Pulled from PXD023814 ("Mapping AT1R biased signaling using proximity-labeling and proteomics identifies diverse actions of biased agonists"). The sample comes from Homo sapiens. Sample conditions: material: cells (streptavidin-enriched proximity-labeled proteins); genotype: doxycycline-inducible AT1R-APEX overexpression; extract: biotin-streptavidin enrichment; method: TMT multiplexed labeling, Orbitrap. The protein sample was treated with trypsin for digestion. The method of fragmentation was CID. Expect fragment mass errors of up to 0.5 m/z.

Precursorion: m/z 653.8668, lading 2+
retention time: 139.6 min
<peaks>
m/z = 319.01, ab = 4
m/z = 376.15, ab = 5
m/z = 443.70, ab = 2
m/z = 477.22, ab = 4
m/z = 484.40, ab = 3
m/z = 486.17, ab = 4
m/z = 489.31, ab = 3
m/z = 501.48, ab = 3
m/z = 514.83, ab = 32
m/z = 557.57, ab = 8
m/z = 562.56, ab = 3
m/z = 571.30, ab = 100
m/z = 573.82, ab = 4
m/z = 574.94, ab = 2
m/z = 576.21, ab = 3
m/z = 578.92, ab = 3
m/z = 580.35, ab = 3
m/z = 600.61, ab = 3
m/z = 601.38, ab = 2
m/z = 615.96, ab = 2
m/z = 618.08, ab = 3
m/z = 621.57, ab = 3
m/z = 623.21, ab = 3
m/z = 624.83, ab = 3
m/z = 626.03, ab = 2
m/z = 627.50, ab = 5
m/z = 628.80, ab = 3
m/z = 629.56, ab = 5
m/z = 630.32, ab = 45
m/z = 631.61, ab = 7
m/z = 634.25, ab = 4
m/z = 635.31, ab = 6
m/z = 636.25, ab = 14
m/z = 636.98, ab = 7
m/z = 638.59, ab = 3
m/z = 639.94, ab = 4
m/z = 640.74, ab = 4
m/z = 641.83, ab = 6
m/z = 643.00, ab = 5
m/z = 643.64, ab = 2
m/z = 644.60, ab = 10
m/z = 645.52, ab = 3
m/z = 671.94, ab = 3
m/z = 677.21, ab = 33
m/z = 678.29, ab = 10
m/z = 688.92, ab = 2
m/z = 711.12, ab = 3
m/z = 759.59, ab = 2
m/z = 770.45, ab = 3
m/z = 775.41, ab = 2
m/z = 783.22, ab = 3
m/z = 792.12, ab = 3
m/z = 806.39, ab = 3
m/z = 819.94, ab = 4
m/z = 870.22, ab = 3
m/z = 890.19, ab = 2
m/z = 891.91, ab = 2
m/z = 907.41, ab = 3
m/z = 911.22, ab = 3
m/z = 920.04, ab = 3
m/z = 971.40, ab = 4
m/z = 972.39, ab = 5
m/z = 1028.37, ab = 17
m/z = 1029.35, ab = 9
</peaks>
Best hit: [TMT6plex]-GITEPPFGIF
P(correct): 99%
Lower-ranked matches: -
Mods: a TMT 6/10/11-plex tag on the N-terminus
Formula: C61[13C]4H96N11[15N]O16
Precursor error: +1.4 ppm
Explained intensity: 28%
Species: Homo sapiens
Observed mass: 1305.719 Da
Interpreted peaks: y6+ at 677.21; y8+ +TE at 907.41; b4+ at 630.32; b7+ +PPF at 971.40; b8+ +G at 1028.37; precursor-H2O++ at 644.60; y6+ isotope at 678.29; b8+ isotope at 1029.35